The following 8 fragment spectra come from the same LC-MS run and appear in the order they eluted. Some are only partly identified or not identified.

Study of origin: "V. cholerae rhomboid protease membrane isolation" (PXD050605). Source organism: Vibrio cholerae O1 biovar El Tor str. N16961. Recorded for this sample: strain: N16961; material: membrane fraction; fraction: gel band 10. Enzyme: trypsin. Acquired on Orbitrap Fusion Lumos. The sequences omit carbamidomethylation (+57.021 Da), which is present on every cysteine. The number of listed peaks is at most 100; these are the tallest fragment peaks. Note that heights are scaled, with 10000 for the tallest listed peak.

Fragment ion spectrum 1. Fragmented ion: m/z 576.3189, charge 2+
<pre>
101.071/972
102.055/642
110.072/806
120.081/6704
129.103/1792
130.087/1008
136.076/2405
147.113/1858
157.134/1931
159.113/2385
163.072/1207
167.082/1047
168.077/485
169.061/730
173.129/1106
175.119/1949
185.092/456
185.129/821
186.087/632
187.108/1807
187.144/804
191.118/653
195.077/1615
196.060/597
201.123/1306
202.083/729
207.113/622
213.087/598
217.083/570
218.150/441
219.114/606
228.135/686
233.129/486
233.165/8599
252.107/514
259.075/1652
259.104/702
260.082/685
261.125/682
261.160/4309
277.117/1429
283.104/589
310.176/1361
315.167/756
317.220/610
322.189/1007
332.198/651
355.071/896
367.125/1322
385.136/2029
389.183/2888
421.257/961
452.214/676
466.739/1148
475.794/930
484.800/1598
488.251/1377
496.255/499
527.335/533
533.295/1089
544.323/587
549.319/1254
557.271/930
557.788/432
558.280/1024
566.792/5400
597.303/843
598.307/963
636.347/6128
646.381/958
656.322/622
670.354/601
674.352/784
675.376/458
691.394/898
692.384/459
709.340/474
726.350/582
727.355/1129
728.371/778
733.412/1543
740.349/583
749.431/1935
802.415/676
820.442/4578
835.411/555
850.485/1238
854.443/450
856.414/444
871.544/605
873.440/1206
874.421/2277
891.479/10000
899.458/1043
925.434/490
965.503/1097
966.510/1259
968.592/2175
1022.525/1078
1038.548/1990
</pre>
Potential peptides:
#1 LFASSLSEVAK (firm, 99%)
Elemental formula: C52H86N12O17; Monoisotopic mass: 1150.6234 Da; Precursor mass error: -0.1 ppm; Explained intensity: 35%; Bonds covered: 9 of 10; Taxon: Vibrio cholerae; Precursor neutral mass: 1150.623 Da; Stretches of unproven order: S7-E8
Assigned peaks: y1 (147.113) | y2 (218.150) | y3 (317.220) | y5 (533.295) | y6 (646.381) | y7 (733.412) | y8 (820.442) | y9 (891.479) | y10 (1038.548) | b2 (261.160) | b3 (332.198) | y1-H2O (129.103) | y1-NH3 (130.087) | y2-NH3 (201.123) | b5-H2O (488.251) | a2 (233.165) | immonium E (102.055) | immonium F (120.081)

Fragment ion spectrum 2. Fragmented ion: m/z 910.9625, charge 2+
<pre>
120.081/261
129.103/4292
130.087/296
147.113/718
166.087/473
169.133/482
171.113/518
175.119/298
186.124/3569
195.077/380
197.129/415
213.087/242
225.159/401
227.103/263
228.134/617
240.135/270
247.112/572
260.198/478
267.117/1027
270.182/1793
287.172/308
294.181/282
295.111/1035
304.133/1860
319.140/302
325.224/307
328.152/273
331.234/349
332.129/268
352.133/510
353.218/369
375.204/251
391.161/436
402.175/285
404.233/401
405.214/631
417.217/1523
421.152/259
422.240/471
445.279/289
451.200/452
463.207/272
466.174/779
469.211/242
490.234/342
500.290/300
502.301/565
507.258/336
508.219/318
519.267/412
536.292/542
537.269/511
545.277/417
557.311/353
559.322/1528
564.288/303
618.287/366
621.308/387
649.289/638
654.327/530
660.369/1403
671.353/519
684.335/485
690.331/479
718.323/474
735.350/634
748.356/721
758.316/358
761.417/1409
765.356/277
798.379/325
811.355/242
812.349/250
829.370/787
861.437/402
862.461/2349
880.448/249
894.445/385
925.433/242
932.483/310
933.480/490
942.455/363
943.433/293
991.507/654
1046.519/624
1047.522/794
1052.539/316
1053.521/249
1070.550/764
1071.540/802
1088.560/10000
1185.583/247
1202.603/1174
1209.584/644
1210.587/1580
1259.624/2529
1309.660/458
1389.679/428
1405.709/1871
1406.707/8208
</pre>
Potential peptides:
#1 ETGKPVYNAIVWQCR (good, 90%)
Elemental formula: C81H125N23O23S; Monoisotopic mass: 1819.9039 Da; Precursor mass error: +3.6 ppm; Explained intensity: 9%; Bonds covered: 9 of 14; Taxon: Vibrio cholerae; Precursor neutral mass: 1819.910 Da; Stretches of unproven order: E1-K4, P5-V6, Q13-C14
Assigned peaks: y1 (175.119) | y3 (463.207) | y4 (649.289) | y5 (748.356) | y6 (861.437) | y7 (932.483) | y8 (1046.519) | y9 (1209.584) | y11 (1405.709) | b2-H2O (213.087) | b9-H2O (942.455) | b12-NH3 2+ (671.353) | y8 isotope (1047.522)
Probably co-isolated: IGVM(+15.99)FGNPETTTGGNALK [z=2] - y1 (147.113) | b2 (171.113) | y2 (260.198) | b3 (270.182) | y3 (331.234) | b4 (417.217) | y4 (445.279) | y5 (502.301) | y6 (559.322) | b5 (564.288) | b6 (621.308) | y7 (660.369) | b7 (735.350) | y8 (761.417) | y9 (862.461) | y10 (991.507) | y11 (1088.560) | y12 (1202.603) | y13 (1259.624)

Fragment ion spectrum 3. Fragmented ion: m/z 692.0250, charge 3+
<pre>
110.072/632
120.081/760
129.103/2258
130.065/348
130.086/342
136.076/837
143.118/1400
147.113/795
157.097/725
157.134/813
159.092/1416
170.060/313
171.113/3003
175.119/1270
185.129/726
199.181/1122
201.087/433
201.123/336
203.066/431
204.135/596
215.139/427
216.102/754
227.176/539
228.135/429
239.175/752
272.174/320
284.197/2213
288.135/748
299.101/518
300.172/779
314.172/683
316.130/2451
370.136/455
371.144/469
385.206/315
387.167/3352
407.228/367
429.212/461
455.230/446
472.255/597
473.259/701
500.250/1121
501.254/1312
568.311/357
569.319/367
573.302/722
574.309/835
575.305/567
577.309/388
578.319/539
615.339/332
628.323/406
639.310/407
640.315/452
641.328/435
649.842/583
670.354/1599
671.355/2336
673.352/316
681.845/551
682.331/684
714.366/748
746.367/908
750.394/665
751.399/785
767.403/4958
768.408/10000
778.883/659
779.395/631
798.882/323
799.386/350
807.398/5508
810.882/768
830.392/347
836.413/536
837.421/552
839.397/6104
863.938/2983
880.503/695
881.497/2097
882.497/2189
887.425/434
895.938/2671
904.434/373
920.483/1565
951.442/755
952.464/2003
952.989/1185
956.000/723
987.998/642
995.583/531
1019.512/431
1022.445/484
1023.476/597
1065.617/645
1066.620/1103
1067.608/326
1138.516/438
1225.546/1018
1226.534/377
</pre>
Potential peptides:
#1 VALLGEEYVGMRPTM(+15.99)HVR (tentative, 50%)
#2 VALLGEEYVGM(+15.99)RPTMHVR (tentative, 40%)
The fragments leave the site open.
Taxon: Vibrio cholerae; Precursor neutral mass: 2073.053 Da
Assigned peaks for the first candidate: y1 (175.119) | y11 2+ (681.845) | y12 2+ (746.367) | y13 2+ (810.882) | y14 2+ (839.397) | y15 2+ (895.938) | y17 2+ (987.998) | b2 (171.113) | b3 (284.197) | y11-CH4SO 2+ (649.842) | y12-CH4SO 2+ (714.366) | y13-CH4SO 2+ (778.883) | y14-CH4SO 2+ (807.398) | y14-H2O 2+ (830.392) | y15-CH4SO 2+ (863.938) | y15-NH3 2+ (887.425) | y17-CH4SO 2+ (956.000) | a2 (143.118) | immonium H (110.072) | immonium Y (136.076)

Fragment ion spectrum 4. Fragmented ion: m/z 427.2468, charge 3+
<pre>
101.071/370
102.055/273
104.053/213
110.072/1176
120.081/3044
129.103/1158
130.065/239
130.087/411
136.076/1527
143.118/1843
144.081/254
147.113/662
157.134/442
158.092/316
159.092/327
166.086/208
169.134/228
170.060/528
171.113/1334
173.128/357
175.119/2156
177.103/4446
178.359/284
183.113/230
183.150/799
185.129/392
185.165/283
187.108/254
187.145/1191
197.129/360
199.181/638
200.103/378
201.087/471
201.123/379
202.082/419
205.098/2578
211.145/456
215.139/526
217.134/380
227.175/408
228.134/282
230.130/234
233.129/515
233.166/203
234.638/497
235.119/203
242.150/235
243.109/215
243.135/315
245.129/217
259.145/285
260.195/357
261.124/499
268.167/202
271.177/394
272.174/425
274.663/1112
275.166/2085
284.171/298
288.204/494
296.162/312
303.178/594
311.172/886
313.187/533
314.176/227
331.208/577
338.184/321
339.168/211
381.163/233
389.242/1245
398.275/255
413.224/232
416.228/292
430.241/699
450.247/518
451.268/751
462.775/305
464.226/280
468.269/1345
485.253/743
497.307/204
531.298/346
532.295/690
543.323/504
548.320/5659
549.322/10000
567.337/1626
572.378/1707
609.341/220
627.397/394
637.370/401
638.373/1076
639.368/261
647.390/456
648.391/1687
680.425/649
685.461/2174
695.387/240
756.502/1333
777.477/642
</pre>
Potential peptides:
#1 QGGIFPIVHGVR (firm, 99%)
Elemental formula: C59H94N18O14; Monoisotopic mass: 1278.7197 Da; Precursor mass error: -0.9 ppm; Explained intensity: 20%; Bonds covered: 8 of 11; Taxon: Vibrio cholerae; Precursor neutral mass: 1278.719 Da; Stretches of unproven order: Q1-G3, G10-V11
Assigned peaks: y1 (175.119) | y3 (331.208) | y4 (468.269) | y4 2+ (234.638) | y5 (567.337) | y5 2+ (284.171) | y6 (680.425) | y7 (777.477) | y7 2+ (389.242) | y8 2+ (462.775) | b3 (243.109) | b4-H2O (338.184) | b4-NH3 (339.168) | b5-H2O (485.253) | b7-H2O (695.387) | a1 (101.071) | a2 (158.092) | immonium H (110.072) | immonium F (120.081)

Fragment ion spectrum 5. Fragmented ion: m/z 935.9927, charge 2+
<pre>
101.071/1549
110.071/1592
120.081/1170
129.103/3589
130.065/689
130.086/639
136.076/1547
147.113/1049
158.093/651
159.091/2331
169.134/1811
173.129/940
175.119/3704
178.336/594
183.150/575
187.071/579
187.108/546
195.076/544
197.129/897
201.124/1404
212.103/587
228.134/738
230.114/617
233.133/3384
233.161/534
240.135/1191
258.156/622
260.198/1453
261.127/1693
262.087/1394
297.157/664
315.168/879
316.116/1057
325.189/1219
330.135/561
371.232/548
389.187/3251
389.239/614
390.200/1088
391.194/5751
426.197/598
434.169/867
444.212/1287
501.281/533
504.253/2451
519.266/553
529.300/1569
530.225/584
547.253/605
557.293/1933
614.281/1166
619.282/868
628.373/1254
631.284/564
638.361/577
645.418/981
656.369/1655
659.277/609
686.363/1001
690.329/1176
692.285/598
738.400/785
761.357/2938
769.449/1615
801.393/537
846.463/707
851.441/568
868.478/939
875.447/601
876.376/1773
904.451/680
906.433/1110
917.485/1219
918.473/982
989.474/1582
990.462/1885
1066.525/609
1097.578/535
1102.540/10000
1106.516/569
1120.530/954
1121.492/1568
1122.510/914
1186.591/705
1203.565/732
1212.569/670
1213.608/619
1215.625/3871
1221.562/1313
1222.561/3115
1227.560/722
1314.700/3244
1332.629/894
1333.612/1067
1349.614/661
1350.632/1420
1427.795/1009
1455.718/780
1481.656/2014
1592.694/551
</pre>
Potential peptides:
#1 KGEEIVLPVTIGEDTRD (firm, 99%)
Elemental formula: C80H135N21O30; Monoisotopic mass: 1869.9684 Da; Precursor mass error: +1.3 ppm; Explained intensity: 30%; Bonds covered: 8 of 16; Taxon: Vibrio cholerae; Precursor neutral mass: 1869.971 Da; Stretches of unproven order: K1-E3, P8-V9, T10-I11, G12-D14, T15-D17
Assigned peaks: y3 (391.194) | y6 (692.285) | y8 (906.433) | y10 (1102.540) | y11 (1215.625) | y12 (1314.700) | y13 (1427.795) | b3 (315.168) | b4 (444.212) | b5 (557.293) | b6 (656.369) | b7 (769.449) | b3-H2O (297.157) | b4-H2O (426.197) | b6-H2O (638.361) | a5 (529.300) | a6 (628.373) | internal-GEE (316.116) | internal-VTIG (371.232)

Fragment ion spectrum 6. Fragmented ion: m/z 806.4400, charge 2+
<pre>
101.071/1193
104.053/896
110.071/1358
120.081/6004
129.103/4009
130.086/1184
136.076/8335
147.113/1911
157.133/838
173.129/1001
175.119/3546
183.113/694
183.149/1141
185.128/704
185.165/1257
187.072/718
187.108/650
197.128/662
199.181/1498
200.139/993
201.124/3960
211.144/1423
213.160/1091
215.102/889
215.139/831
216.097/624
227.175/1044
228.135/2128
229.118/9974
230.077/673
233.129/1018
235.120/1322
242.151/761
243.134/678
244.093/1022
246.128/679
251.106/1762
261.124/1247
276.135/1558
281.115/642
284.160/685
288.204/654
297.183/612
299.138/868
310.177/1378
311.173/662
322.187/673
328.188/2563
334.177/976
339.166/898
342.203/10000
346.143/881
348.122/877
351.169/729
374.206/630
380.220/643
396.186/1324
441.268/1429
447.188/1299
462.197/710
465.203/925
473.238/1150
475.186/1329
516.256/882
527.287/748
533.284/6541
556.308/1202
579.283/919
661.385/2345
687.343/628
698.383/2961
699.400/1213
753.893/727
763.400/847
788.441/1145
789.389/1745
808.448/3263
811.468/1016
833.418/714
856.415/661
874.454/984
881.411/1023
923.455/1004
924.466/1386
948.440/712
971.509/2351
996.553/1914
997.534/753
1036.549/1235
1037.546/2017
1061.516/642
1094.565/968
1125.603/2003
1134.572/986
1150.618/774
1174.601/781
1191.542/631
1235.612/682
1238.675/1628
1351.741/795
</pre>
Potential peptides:
#1 YPLLENALPLSPER (firm, 99%)
Elemental formula: C74H118N18O22; Monoisotopic mass: 1610.8668 Da; Precursor mass error: -0.8 ppm; Explained intensity: 14%; Bonds covered: 6 of 13; Taxon: Vibrio cholerae; Precursor neutral mass: 1610.865 Da; Stretches of unproven order: Y1-P2, L4-E5, N6-A7, P9-E13
Assigned peaks: y1 (175.119) | y6 (698.383) | y7 (811.468) | y9 (996.553) | y11 (1238.675) | b2 (261.124) | b3 (374.206) | a2 (233.129) | immonium Y (136.076)

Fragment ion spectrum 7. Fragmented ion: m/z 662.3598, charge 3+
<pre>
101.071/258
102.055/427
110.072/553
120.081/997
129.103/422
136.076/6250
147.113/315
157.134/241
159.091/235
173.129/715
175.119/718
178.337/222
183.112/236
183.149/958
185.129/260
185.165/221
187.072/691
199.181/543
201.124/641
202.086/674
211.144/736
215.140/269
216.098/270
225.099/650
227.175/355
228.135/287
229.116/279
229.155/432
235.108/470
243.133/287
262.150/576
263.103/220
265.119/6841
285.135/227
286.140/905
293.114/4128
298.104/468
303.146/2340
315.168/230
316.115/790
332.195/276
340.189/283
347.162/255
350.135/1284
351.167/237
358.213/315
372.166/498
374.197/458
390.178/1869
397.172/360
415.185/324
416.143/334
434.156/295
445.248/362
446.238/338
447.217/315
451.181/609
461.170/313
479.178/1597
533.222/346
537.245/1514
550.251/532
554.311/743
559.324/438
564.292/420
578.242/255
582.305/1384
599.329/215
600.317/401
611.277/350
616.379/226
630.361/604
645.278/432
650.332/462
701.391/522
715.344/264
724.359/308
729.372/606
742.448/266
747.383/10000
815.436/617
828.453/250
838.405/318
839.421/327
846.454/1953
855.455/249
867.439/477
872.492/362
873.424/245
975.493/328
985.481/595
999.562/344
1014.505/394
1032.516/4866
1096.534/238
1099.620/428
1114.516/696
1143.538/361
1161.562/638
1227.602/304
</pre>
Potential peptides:
#1 SISEQTNLLALNAAIEAAR (fair, 75%)
#2 SLSEQTNLLALNAAIEAAR (speculative, 15%)
The I/L forms fit the peaks equally well.
Precursor neutral mass: 1984.058 Da
Assigned peaks for the first candidate: y1 (175.119) | y4 (446.238) | y5 (559.324) | y6 (630.361) | y7 (701.391) | y8 (815.436) | y10 (999.562) | b2 (201.124) | b8 (873.424) | b2-H2O (183.112) | a2 (173.129) | immonium Q (101.071) | immonium E (102.055)

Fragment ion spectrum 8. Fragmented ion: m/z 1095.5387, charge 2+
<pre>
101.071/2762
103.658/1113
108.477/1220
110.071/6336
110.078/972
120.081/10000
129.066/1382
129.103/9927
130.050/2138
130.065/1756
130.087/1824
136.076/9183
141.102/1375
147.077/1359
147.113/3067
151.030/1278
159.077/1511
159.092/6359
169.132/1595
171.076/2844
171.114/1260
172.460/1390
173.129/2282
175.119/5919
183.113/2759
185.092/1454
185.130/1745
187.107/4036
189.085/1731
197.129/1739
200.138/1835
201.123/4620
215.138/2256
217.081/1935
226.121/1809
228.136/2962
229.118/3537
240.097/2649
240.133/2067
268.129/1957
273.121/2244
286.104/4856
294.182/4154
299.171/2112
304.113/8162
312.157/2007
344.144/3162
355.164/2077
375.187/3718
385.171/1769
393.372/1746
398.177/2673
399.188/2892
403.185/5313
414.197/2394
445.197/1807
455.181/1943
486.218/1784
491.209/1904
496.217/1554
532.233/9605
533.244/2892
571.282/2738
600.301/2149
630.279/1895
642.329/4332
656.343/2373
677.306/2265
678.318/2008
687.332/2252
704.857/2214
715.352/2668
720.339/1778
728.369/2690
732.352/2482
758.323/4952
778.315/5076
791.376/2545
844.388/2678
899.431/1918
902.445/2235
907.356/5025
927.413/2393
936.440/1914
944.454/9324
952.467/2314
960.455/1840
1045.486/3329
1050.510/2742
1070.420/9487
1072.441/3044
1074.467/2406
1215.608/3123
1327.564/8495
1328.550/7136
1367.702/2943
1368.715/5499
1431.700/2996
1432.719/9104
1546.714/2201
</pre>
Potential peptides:
#1 STDVEINPWVFM(+15.99)IAGGYKF (good, 90%)
Elemental formula: C103H148N22O29S; Monoisotopic mass: 2189.0503 Da; Precursor mass error: +5.7 ppm; Explained intensity: 26%; Bonds covered: 9 of 18; Taxon: Vibrio cholerae; Precursor neutral mass: 2189.063 Da; Stretches of unproven order: S1-T2, I6-N7, P8-F11, M12-I13, G15-Y17, K18-F19
Assigned peaks: y2 (294.182) | y5 (571.282) | y6 (642.329) | y8 (902.445) | y12 (1431.700) | b2 (189.085) | b3 (304.113) | b4 (403.185) | b5 (532.233) | b2-H2O (171.076) | b3-H2O (286.104) | b4-H2O (385.171) | a4 (375.187) | internal-IAGG (299.171) | internal-DVE (344.144) | immonium F (120.081) | immonium Y (136.076) | immonium W (159.092)